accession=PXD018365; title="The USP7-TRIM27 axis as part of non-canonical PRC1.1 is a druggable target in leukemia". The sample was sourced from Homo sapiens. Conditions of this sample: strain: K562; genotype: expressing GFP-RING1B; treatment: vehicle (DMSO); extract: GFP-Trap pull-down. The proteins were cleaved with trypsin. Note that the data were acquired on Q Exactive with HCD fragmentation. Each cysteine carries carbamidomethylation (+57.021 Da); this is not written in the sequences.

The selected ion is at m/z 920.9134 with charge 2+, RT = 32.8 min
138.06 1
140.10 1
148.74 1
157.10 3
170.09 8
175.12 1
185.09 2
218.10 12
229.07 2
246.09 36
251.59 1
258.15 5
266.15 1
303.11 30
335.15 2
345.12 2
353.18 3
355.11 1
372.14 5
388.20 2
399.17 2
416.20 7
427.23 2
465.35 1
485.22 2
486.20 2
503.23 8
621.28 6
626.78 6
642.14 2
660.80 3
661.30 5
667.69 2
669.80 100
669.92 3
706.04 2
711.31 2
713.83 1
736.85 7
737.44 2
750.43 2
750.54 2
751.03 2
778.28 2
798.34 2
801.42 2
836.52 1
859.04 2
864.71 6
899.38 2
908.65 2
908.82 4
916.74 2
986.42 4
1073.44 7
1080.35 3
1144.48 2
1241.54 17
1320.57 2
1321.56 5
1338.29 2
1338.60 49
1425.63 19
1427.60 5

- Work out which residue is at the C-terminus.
  Arginine [R].

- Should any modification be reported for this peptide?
  No modification to report.

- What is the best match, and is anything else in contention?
    NMGLSPPASSTSTSSTCR | 99%

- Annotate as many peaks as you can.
  157.10: internal SP-CO | 175.12: y1+ | 185.09: internal SP | 218.10: a2+ | 229.07: b2-NH3+ | 246.09: b2+ | 258.15: internal GLS | 266.15: internal PPA | 303.11: b3+ | 335.15: y2+ | 353.18: internal SPPA | 388.20: a4+ | 399.17: b4-NH3+ | 416.20: b4+ | 485.22: b5-H2O+ | 486.20: b5-NH3+ | 503.23: b5+ | 621.28: y12++ | 660.80: y13-H2O++ | 661.30: y13-H2O++ isotope | 669.80: y13++ | 711.31: y6+ | 798.34: y7+ | 899.38: y8+ | 986.42: y9+ | 1073.44: y10+ | 1241.54: y12+ | 1320.57: y13-H2O+ | 1321.56: y13-NH3+ | 1338.60: y13+ | 1425.63: y14+

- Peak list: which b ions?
  b2, b3, b4 and b5.

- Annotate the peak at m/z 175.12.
  Ion y1+ is the peak at m/z 175.12: the last residue (R), charge 1+.